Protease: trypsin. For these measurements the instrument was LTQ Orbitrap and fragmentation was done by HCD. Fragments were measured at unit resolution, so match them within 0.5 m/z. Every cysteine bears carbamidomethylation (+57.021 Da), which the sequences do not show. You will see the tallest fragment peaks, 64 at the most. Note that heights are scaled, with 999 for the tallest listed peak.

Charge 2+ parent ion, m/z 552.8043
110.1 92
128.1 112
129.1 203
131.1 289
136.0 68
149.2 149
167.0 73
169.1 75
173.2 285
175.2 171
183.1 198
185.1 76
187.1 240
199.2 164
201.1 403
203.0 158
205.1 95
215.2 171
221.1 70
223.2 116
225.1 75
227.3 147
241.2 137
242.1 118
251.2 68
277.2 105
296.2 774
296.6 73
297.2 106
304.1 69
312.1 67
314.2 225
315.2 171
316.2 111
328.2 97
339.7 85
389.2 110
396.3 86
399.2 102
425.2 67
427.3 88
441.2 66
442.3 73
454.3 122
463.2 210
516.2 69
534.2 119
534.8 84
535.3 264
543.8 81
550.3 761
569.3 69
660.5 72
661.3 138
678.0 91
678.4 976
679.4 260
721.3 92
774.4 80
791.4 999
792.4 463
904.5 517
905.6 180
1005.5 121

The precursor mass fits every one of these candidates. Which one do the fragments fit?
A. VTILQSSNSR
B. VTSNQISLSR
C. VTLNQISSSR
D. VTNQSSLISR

VTILQSSNSR, candidate A.

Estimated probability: 99%
Interpreted peaks: 175.2 -> y1; 463.2 -> y4; 550.3 -> y5; 678.4 -> y6; 339.7 -> y6++; 791.4 -> y7; 396.3 -> y7++; 904.5 -> y8; 1005.5 -> y9; 201.1 -> b2; 314.2 -> b3; 427.3 -> b4; 660.5 -> y6-H2O; 661.3 -> y6-NH3; 774.4 -> y7-NH3; 183.1 -> b2-H2O; 296.2 -> b3-H2O; 173.2 -> a2; 543.8 -> precursor-H2O++; 679.4 -> y6 13C; 792.4 -> y7 13C; 905.6 -> y8 13C